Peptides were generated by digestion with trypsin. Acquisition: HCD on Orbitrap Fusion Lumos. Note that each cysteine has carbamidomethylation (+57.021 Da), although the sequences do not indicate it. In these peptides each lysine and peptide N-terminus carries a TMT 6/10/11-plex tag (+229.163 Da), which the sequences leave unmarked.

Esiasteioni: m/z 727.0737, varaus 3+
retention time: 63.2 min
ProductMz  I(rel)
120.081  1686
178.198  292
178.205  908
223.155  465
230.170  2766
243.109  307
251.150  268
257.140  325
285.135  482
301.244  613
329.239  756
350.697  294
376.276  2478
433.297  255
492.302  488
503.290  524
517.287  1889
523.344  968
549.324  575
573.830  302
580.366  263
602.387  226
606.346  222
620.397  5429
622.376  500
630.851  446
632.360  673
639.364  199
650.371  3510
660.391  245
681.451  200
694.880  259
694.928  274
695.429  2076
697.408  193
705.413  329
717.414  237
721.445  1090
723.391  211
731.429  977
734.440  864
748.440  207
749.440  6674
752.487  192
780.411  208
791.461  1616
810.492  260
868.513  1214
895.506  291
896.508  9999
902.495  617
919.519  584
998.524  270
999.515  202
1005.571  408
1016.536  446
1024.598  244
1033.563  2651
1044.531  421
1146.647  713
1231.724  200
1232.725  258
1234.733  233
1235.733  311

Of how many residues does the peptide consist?
The peptide is 15 residues long.

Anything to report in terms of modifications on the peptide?
No, none to report.

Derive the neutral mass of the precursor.
M = (m/z − 1.00728) × 3 = 2178.199 Da.

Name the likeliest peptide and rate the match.
VYGTVFHINQGNPFK (prob. 99%)

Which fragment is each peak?
376.276	y1
523.344	y2
620.397	y3
734.440	y4
791.461	y5
919.519	y6
329.239	b1
492.302	b2
549.324	b3
650.371	b4
749.440	b5
896.508	b6
1033.563	b7
517.287	b7++
1146.647	b8
573.830	b8++
630.851	b9++
694.880	b10++
723.391	b11++
780.411	b12++
602.387	y3-H2O
717.414	y4-NH3
902.495	y6-NH3
1016.536	y7-NH3
632.360	b4-H2O
731.429	b5-H2O
301.244	a1
622.376	a4
721.445	a5
868.513	a6
1005.571	a7
223.155	HI-CO internal
243.109	NQ internal
251.150	HI internal
257.140	FH-CO internal
285.135	FH internal
120.081	immonium F
230.170	intact tag